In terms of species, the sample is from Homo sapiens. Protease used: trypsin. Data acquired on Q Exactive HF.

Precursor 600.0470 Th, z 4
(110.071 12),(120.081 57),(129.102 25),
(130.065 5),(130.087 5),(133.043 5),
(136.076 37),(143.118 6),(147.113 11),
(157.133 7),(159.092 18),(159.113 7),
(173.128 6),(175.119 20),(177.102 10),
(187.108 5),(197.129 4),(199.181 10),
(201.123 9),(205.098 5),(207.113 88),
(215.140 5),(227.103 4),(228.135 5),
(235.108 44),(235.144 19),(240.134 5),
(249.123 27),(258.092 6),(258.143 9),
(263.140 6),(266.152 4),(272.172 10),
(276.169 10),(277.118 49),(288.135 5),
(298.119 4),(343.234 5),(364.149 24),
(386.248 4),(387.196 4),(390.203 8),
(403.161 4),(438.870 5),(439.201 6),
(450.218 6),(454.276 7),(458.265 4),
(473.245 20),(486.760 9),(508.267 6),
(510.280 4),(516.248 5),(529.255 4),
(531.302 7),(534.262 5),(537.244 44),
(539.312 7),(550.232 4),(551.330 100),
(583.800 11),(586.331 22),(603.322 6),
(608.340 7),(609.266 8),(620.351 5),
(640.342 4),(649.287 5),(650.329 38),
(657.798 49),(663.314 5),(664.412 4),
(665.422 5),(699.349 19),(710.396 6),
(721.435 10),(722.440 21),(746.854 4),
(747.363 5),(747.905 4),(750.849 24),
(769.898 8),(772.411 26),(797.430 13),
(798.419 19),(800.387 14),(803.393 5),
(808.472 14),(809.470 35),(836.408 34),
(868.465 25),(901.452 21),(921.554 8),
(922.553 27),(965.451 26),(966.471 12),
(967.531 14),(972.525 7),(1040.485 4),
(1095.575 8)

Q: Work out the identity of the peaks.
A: 175.119 [y1+ +R]; 531.302 [y4+ +AER]; 266.152 [y4++]; 747.363 [y6+ +TD]; 529.255 [y8++ +FY]; 609.266 [y9++ +C[Carbamidomethyl]]; 657.798 [y10++ +P]; 438.870 [y10+++]; 750.849 [y12++ +SV]; 800.387 [y13++ +V]; 539.312 [b5+]; 699.349 [b6+ +C[Carbamidomethyl]]; 798.419 [b7+ +V]; 1040.485 [y8-NH3+]; 649.287 [y10-NH3++]; 120.081 [imm(F)]; 133.043 [imm(C(cam))]; 136.076 [imm(Y)]; 439.201 [y10+++ iso1]

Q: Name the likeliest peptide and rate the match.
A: KPVVDC[Carbamidomethyl]VVSVPC[Carbamidomethyl]FYTDAERR
Confidence in the match: 99%

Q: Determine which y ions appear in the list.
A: y1, y4, y6, y8, y9, y10, y12 and y13.

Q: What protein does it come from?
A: Heat shock 70 kDa protein 4 (HSPA4, P34932), residues 135 to 154.

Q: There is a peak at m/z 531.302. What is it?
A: The annotation at m/z 531.302 is y4+, which stands for the last 4 residues (AERR), charge 1+.